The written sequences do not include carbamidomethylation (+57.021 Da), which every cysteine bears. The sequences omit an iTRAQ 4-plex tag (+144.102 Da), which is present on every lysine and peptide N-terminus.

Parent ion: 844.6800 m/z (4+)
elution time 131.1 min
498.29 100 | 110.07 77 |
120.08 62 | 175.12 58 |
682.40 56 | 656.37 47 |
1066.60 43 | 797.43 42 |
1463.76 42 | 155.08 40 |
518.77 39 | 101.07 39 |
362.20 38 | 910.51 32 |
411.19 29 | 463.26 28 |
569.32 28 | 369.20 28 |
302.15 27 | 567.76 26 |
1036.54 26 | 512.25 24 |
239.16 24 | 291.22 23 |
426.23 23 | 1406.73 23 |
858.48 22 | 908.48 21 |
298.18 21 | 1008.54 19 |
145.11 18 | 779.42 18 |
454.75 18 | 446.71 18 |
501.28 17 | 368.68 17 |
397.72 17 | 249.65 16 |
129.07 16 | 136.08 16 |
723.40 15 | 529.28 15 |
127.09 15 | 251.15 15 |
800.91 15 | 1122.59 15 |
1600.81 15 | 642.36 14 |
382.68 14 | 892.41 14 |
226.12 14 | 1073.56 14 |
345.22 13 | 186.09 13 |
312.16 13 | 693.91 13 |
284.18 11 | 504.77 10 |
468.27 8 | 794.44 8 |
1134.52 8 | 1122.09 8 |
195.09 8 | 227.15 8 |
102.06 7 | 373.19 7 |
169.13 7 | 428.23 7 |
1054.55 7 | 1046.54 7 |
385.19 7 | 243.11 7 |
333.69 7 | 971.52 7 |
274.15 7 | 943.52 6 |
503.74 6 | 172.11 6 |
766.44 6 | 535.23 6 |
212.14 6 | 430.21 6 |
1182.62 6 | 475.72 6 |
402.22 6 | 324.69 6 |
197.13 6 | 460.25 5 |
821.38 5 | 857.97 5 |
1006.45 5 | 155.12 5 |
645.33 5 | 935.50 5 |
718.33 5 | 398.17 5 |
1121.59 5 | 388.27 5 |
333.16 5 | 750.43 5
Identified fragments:
175.12 → y1
369.20 → y3
468.27 → y4
569.32 → y5
682.40 → y6
797.43 → y7
910.51 → y8
1066.60 → y10
1406.73 → y13
1463.76 → y14
1600.81 → y15
800.91 → y15²⁺
935.50 → y18²⁺
1121.59 → y22²⁺
382.68 → b6²⁺
821.38 → b7
411.19 → b7²⁺
892.41 → b8
446.71 → b8²⁺
1006.45 → b10
503.74 → b10²⁺
1134.52 → b11
567.76 → b11²⁺
718.33 → b14²⁺
779.42 → y7-H2O
498.29 → b4-H3PO4
249.65 → b4-H3PO4²⁺
298.18 → b5-H3PO4²⁺
333.69 → b6-H3PO4²⁺
723.40 → b7-H3PO4
362.20 → b7-H3PO4²⁺
794.44 → b8-H3PO4
397.72 → b8-H3PO4²⁺
426.23 → b9-H3PO4²⁺
908.48 → b10-H3PO4
454.75 → b10-H3PO4²⁺
1036.54 → b11-H3PO4
518.77 → b11-H3PO4²⁺
127.09 → int PG-CO
129.07 → int AG
155.08 → int PG
186.09 → int GQ
195.09 → int HG
226.12 → int QP
243.11 → int GGQ
251.15 → int LH
302.15 → int PGF
333.16 → int GFAG
373.19 → int PGFA
398.17 → int GPQD
430.21 → int QPGF
529.28 → int PGFAGV
101.07 → Imm-Q
110.07 → Imm-H
120.08 → Imm-F
145.11 → intact tag
1122.09 → y22²⁺ iso1
1122.59 → y22²⁺ iso2
Ranking: {"RAGS(+79.97)PAGAGGQPGFAGVLHGPQDGVIDLTVGHR": 0.99}
PTMs: phosphorylation on S4
Monoisotopic mass: 3374.6755 Da
Precursor mass error: +4.6 ppm
Organism: Mus musculus
Order not fixed by the main ion series: R1-A6, P12-F14, G16-L18, P21-D23, G24-V25, G31-H32

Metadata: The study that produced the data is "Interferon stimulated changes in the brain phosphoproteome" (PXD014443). The specimen is from Mus musculus. Protease: trypsin. Source instrument: Q Exactive.